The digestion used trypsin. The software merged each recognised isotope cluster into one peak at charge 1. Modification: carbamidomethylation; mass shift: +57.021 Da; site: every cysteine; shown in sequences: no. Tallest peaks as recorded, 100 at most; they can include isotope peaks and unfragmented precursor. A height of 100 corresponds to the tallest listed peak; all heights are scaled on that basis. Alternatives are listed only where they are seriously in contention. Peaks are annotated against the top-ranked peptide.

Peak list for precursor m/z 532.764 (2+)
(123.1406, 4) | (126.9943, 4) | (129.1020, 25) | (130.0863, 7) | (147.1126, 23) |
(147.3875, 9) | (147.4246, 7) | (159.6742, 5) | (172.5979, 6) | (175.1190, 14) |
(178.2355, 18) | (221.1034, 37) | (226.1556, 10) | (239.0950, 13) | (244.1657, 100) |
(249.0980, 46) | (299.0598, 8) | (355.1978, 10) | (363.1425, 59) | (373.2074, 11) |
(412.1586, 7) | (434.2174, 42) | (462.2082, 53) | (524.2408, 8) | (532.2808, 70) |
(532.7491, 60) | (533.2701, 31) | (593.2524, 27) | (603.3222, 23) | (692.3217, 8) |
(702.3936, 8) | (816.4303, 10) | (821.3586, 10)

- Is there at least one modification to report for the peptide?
  Yes. To report: cyclisation to pyroglutamate on the N-terminus.

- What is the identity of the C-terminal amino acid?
  Residue: lysine (K).

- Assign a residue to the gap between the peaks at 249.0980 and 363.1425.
  The gap is 114.0445, which matches asparagine (N), residue mass 114.0429.

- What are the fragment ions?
  y1-18: 129.1020
y1-17: 130.0863
y1: 147.1126
a2: 221.1034
y2-18: 226.1556
y2: 244.1657
b2: 249.0980
y3-18: 355.1978
b3: 363.1425
y3: 373.2074
a4: 434.2174
b4: 462.2082
prec-17^2+: 524.2408
b5: 593.2524
y5: 603.3222
b6: 692.3217
y6: 702.3936
y7: 816.4303
b7: 821.3586

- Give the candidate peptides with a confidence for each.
  1. (pyro)-QHNVMVEPK - 99%

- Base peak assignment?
  At m/z 244.1657: y2, corresponding to the last 2 residues (PK), charge 1+.

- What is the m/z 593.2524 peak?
  That peak, m/z 593.2524, is b5: the first 5 residues (QHNVM), charge 1+.

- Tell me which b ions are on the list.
  b2, b3, b4, b5, b6 and b7.